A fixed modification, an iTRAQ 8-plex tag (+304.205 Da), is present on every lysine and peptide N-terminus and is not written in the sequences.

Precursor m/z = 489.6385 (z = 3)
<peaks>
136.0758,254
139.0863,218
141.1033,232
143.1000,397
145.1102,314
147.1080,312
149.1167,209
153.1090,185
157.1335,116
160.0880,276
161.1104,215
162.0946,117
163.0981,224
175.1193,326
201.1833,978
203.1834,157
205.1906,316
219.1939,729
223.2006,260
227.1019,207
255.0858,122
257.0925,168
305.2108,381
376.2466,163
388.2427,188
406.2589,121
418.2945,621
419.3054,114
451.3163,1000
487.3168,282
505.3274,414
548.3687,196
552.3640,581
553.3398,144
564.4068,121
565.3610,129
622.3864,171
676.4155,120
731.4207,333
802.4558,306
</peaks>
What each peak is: 451.3163 y(1) +K, 552.3640 y(2) +T, 418.2945 b(1) +L, 505.3274 b(2) +S, 731.4207 b(4) +PE, 802.4558 b(5) +A, 487.3168 b(2)-H2O, 305.2108 whole tag
Potential peptides:
1. LSPEAITK | 99%
Modifications: only the fixed ones
Elemental formula: C52[13C]14H115N15[15N]2O19
Calculated mass: 1465.8966 Da
Explained intensity: 33%
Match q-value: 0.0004
From protein: RNA transcription, translation and transport factor protein (A0A3Q1EN13)
Organism: Acanthochromis polyacanthus
Precursor neutral mass: 1465.894 Da
Order not shown by the fragments: P3-E4

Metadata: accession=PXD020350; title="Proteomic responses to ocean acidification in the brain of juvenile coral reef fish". This one is from Acanthochromis polyacanthus. Digestion enzyme: trypsin. Measured on Q Exactive HF.